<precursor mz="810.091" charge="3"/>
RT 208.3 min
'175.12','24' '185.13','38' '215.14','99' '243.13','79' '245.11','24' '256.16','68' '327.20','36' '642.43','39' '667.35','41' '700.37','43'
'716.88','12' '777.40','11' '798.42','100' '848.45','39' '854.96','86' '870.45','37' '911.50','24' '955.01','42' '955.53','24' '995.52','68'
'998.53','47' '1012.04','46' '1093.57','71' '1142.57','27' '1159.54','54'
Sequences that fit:
#1 LEYNSLLYVPARAPFDLYQR 0.90
Elemental formula: C114H170N28O31; Matched intensity: 53%; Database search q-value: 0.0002; Species: Pseudomonas putida; Residues the ladder does not order: L1-E2, P10-Q19
Peak annotations:
y(13)++	798.42
a(2)	215.14
y(14)++	854.96
b(2)	243.13
y(18)++	1093.57
y(17)++	1012.04
y(16)++	955.01
y(11)++	667.35
y(15)++	911.50
y(1)	175.12
y(12)++	716.88

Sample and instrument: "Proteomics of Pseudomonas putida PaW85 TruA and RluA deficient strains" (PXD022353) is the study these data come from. The sample was sourced from Pseudomonas putida KT2440. Recorded for this sample: strain: PaW85 (KT2440 isogenic); material: whole cells; genotype: truA deletion; medium: M9 glucose + casamino acids; time: mid-log phase. Proteins were cut into peptides with trypsin. Measurements were performed with LTQ Orbitrap XL as the instrument.